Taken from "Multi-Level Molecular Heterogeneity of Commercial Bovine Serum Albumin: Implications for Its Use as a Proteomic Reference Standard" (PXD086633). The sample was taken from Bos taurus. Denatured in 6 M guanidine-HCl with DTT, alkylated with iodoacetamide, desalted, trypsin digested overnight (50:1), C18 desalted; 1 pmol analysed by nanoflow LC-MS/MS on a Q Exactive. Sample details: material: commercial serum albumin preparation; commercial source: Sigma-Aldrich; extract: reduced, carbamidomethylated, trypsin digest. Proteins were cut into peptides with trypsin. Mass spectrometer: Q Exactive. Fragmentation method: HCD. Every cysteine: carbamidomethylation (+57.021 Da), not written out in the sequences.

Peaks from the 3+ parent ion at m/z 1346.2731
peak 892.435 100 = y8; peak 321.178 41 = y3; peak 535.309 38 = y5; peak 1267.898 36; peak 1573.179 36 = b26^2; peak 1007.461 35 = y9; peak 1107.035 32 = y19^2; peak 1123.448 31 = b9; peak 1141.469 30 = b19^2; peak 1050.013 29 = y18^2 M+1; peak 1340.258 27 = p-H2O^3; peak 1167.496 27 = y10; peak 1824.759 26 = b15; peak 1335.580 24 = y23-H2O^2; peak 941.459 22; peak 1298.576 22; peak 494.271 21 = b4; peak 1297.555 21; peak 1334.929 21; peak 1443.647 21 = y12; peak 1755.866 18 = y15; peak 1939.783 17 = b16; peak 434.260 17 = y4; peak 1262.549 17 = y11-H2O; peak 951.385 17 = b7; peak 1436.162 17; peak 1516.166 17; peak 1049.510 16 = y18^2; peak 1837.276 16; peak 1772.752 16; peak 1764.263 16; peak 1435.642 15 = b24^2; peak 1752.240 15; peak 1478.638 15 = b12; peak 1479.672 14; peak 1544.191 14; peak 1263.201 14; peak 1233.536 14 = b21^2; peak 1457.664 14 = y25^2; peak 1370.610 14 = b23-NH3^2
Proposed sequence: VHKECCHGDLLECADDRADLAKYICDNQDTISSK (confidence 0.90)
Monoisotopic mass: 4035.7819 Da; Precursor error: +3.8 ppm; Bonds covered: 15 of 33; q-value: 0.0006; Neutral mass: 4035.797 Da